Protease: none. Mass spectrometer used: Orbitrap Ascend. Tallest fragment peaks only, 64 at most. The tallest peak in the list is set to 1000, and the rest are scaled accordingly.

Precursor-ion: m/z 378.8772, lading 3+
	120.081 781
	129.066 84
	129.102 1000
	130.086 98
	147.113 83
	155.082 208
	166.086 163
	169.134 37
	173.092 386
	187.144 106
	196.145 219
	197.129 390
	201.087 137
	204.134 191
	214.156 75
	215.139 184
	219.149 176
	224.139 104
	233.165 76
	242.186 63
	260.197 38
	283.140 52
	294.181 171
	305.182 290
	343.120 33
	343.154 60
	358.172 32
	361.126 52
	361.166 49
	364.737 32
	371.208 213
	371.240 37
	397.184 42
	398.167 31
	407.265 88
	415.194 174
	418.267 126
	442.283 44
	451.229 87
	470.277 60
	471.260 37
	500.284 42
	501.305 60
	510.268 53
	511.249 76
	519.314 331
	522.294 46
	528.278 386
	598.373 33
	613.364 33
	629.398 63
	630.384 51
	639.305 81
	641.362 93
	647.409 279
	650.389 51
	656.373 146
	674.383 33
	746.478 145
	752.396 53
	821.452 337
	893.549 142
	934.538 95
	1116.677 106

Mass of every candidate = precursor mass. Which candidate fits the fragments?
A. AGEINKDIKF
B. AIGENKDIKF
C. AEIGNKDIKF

It's C: AEIGNKDIKF. Matches (b and y ions) = 7 for A, 6 for B and 9 for C.

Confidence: 99%
Identified fragments: 166.09 y1 +F, 294.18 y2 +K, 407.27 y3 +I, 204.13 y3 2+, 522.29 y4 +D, 650.39 y5 +K, 821.45 y7 +GN, 934.54 y8 +I, 201.09 b2 +AE, 173.09 a2, 358.17 int(NKD), 415.19 int(GNKD), 471.26 int(NKDI), 120.08 imm(F)
Further peaks fit a co-eluting peptide: QIFVKTLTGK (3+, m/z 378.90): 147.11 y1, 305.18 y3, 418.27 y4, 519.31 y5, 647.41 y6, 746.48 y7, 893.55 y8